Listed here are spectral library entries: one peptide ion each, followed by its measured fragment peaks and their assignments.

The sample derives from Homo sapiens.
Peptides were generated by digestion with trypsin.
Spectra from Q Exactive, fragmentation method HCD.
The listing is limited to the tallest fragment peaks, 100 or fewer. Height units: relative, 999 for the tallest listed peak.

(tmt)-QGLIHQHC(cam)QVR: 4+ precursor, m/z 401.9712
133.043 : 73 "imm. C(cam)"
136.076 : 21
155.093 : 167
158.092 : 88 "y1-17"
165.621 : 77
166.061 : 76
167.056 : 78
173.150 : 20
175.119 : 339 "y1"
176.160 : 18
178.064 : 38
178.134 : 13
179.618 : 38
182.129 : 13
188.098 : 48
188.159 : 16
218.619 : 15
220.119 : 69
221.084 : 38
221.103 : 126
223.155 : 37 "int. IH-28"
225.043 : 270
227.022 : 20
229.187 : 13
230.170 : 318 "whole tag"
234.124 : 68
239.095 : 264
247.196 : 57
248.114 : 78
248.181 : 185
249.098 : 214
251.150 : 91 "int. IH"
257.161 : 21 "y2-17"
266.125 : 191 "int. HQ"
266.171 : 20
272.070 : 13
274.188 : 111 "y2"
289.097 : 92 "int. C(cam)Q"
289.161 : 13
295.103 : 124
298.096 : 22 "int. HC(cam)"
299.062 : 88
313.113 : 43
317.202 : 42
330.234 : 108 "a1"
339.205 : 39
340.150 : 20
345.196 : 19
350.171 : 62 "y5^2"
358.229 : 366 "b1"
367.208 : 13
368.146 : 50
369.711 : 43
376.275 : 74
379.209 : 50 "int. IHQ"
385.173 : 64
385.219 : 125 "y3-17"
385.345 : 14
387.255 : 81 "a2"
388.165 : 14 "int. C(cam)QV"
390.243 : 20
397.985 : 16
398.224 : 59 "b2-17"
398.255 : 39
405.195 : 61
405.687 : 21 "y6-17^2"
406.778 : 14
408.145 : 17
409.129 : 16
414.249 : 38
415.221 : 19
415.250 : 999 "b2"
426.154 : 43 "int. QHC(cam)"
430.759 : 13
453.772 : 37 "b6^2"
454.273 : 54
456.699 : 22
465.212 : 78
482.729 : 107 "y7^2"
483.313 : 48
500.340 : 313 "a3"
508.302 : 18
511.308 : 23 "b3-17"
527.331 : 14
528.294 : 21
528.334 : 516 "b3"
545.250 : 73 "y4-17"
554.787 : 13
556.329 : 15
562.276 : 312 "y4"
613.422 : 19 "a4"
624.395 : 16 "b4-17"
641.418 : 194 "b4"
682.308 : 19 "y5-17"
699.335 : 362 "y5"
778.473 : 36 "b5"
810.372 : 43 "y6-17"
827.394 : 198 "y6"
907.536 : 14
964.690 : 14
Conf.: secure, 99%

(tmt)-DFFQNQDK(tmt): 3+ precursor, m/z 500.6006
120.081 : 760 "imm. F"
132.076 : 10
136.076 : 27
141.066 : 13
157.125 : 23
158.092 : 25
159.076 : 13
159.091 : 19
169.133 : 11
173.149 : 16
175.119 : 117
175.156 : 15
176.159 : 25
181.060 : 56
186.153 : 33
187.145 : 13
188.159 : 55
197.129 : 13
198.076 : 16
199.072 : 11
199.108 : 11
201.124 : 11
207.087 : 14
209.056 : 23
212.139 : 12
213.087 : 17
215.140 : 11
225.099 : 11
226.082 : 72
226.118 : 11
227.067 : 15
229.167 : 13
230.133 : 12
230.170 : 819 "whole tag"
240.134 : 13
246.165 : 14
247.196 : 14
248.180 : 507
251.149 : 28
273.212 : 77
284.159 : 13
287.193 : 12
288.203 : 15
301.179 : 54 "y3-18^2"
313.243 : 55
315.259 : 22
320.661 : 12
324.686 : 12
329.237 : 14
330.244 : 14
330.270 : 24
338.209 : 14
345.197 : 654 "b1"
349.688 : 21
365.238 : 85
367.229 : 48
375.272 : 23
376.240 : 15
376.276 : 776 "y1"
378.534 : 13
389.108 : 15
403.909 : 12
433.297 : 52
435.116 : 21
450.261 : 13
458.280 : 15
464.271 : 391 "a2"
467.279 : 22
471.311 : 14
473.292 : 25 "y2-18"
475.343 : 19
477.322 : 20
480.312 : 24
487.309 : 20
489.358 : 24
491.266 : 24
491.302 : 282 "y2"
492.266 : 999 "b2"
493.778 : 21
518.294 : 27
521.288 : 22
532.285 : 15
578.336 : 20
602.336 : 101 "y3-17"
611.338 : 245 "a3"
618.404 : 18
619.363 : 67 "y3"
628.327 : 18
639.334 : 386 "b3"
642.143 : 15
656.361 : 105
662.886 : 15
699.352 : 68
716.378 : 66 "y4-17"
733.403 : 47 "y4"
739.393 : 18 "a4"
767.392 : 102 "b4"
810.385 : 59
1414.678 : 20
1522.161 : 19
Conf.: secure, 99%